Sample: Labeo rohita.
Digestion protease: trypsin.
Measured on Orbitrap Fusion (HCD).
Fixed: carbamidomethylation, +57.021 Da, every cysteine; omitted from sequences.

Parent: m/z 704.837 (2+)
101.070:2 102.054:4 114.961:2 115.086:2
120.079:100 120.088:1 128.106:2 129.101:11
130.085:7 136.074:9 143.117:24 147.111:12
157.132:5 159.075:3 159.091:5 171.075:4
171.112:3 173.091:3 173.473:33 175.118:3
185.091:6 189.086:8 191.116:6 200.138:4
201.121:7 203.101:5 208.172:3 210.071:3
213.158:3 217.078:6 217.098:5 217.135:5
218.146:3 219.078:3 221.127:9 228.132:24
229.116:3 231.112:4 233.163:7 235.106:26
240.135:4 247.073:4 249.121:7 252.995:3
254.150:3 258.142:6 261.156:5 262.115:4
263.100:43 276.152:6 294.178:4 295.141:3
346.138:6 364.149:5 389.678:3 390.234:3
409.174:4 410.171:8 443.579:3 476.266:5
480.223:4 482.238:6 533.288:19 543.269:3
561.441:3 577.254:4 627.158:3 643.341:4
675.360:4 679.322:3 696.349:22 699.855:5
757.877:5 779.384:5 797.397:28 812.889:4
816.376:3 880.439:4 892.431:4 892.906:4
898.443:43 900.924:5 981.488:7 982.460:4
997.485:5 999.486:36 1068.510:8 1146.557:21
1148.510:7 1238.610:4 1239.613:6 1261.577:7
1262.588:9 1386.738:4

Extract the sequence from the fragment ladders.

The uncharged mass of the precursor at m/z 704.837 (2+) is 1407.659 Da.

y series from the C-terminal end, starting value H2O + H+ (19.018):
y1 147.111: +128.093 = K
y2 276.152: +129.041 = E
y4 476.266: +200.114 = tentatively L/I + S, or T + V, order unknown
y5 533.288: +57.022 = G
y6 696.349: +163.061 = Y
y7 797.397: +101.048 = T
y8 898.443: +101.046 = T
y9 999.486: +101.043 = T
y10 1146.557: +147.071 = F
y11 1261.577: +115.020 = D
From: last y ion; to: whole peptide (MH+); difference: 147.09 = F

Take a proton (1.007) as the start and read the b series from the N-terminus:
b2 263.100: +262.093 = tentatively D + F, or M + M, order unknown
b3 410.171: +147.071 = F

The steps fix FDFTTTYG{200.114}EK, where a mass stands for residues that they leave open.

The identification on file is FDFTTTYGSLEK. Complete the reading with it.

200.114: SL, 200.116 by calculation
Whole peptide: calculated 1407.656 Da, measured 1407.659.

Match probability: 0.99
Explained peaks: immonium E (102.05) | immonium F (120.08) | y1-H2O (129.10) | y1-NH3 (130.09) | immonium Y (136.07) | y1 (147.11) | TT-H2O internal (185.09) | SL internal (201.12) | TT internal (203.10) | FT-CO internal (221.13) | FT-H2O internal (231.11) | a2 (235.11) | FT internal (249.12) | y2-H2O (258.14) | b2 (263.10) | y2 (276.15) | DFT-H2O internal (346.14) | DFT internal (364.15) | b3 (410.17) | y4 (476.27) | y5 (533.29) | y6-NH3 (679.32) | y6 (696.35) | y7-H2O (779.38) | y7 (797.40) | y8-H2O (880.44) | y8 (898.44) | y9-H2O (981.49) | y9-NH3 (982.46) | y9 (999.49) | y10 (1146.56) | y11 (1261.58) | y11 M+1 (1262.59)